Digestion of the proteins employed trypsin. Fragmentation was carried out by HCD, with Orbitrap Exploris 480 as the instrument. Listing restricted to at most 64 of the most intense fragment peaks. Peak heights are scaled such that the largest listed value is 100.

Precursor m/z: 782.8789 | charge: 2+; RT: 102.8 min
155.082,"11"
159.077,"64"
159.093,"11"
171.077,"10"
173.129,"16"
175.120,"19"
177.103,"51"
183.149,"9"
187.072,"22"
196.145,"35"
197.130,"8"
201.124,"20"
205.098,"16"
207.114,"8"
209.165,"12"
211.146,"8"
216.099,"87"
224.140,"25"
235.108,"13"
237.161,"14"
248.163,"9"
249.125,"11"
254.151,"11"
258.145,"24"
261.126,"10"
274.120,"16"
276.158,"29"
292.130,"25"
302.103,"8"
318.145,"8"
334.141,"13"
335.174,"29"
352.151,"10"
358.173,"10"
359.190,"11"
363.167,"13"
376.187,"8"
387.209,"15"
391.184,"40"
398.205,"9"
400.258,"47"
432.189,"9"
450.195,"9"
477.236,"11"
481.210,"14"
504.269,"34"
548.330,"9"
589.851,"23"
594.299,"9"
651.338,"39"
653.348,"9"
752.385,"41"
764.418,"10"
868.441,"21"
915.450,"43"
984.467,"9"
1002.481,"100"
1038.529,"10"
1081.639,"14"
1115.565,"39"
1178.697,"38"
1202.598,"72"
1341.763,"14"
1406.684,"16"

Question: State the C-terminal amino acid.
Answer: The residue is lysine (K).

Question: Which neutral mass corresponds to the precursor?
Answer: A neutral mass of 1563.743 Da follows from (m/z − 1.00728) × 2.

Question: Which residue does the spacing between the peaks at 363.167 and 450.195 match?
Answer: Between the peaks lies a gap of 87.028, matching serine (S), for which the residue mass is 87.032.

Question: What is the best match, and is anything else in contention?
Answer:
* SAGFSLSYTFLDEK (0.99)

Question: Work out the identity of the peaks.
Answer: [(159.077, "b(2)"), (173.129, "int(SL-28)"), (177.103, "int(GF-28)"), (201.124, "int(SL)"), (205.098, "int(GF)"), (207.114, "int(FS-28)"), (216.099, "b(3)"), (235.108, "int(FS)"), (249.125, "int(TF)"), (258.145, "y(2)-18"), (274.120, "int(GFS-18)"), (276.158, "y(2)"), (292.130, "int(GFS)"), (334.141, "int(SYT-18)"), (335.174, "a(4)"), (352.151, "int(SYT)"), (363.167, "b(4)"), (376.187, "int(FLD)"), (391.184, "y(3)"), (432.189, "b(5)-18"), (450.195, "b(5)"), (477.236, "int(TFLD)"), (504.269, "y(4)"), (651.338, "y(5)"), (752.385, "y(6)"), (915.450, "y(7)"), (984.467, "y(8)-18"), (1002.481, "y(8)"), (1115.565, "y(9)"), (1202.598, "y(10)"), (1406.684, "y(12)")]